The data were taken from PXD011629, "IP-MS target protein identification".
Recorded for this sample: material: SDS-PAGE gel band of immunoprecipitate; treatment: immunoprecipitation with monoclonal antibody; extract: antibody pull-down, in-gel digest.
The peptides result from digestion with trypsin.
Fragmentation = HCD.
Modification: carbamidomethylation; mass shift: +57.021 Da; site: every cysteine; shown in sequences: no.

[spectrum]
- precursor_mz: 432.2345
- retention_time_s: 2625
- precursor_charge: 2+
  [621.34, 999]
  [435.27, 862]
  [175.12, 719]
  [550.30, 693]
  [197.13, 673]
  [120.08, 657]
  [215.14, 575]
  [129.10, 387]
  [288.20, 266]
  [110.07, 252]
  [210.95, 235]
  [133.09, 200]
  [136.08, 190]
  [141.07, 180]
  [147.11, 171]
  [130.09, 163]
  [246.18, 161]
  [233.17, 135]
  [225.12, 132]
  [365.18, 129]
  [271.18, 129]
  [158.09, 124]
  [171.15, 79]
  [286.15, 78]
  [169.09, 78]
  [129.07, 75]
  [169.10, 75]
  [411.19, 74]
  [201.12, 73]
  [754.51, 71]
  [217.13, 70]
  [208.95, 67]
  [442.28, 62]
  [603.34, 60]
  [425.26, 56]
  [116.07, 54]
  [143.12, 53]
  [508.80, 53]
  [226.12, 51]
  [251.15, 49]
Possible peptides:
#1 ELADFIR | probable, 95%
Monoisotopic mass: 862.4549 Da; Intensity explained: 57%; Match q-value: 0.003; Precursor neutral mass: 862.454 Da; Order not shown by the fragments: E1-L2
Explained peaks: 175.12 y1+; 288.20 y2+; 435.27 y3+; 550.30 y4+; 621.34 y5+; 158.09 y1-NH3+; 271.18 y2-NH3+; 225.12 b2-H2O+; 411.19 b4-H2O+; 215.14 a2+; 120.08 immonium F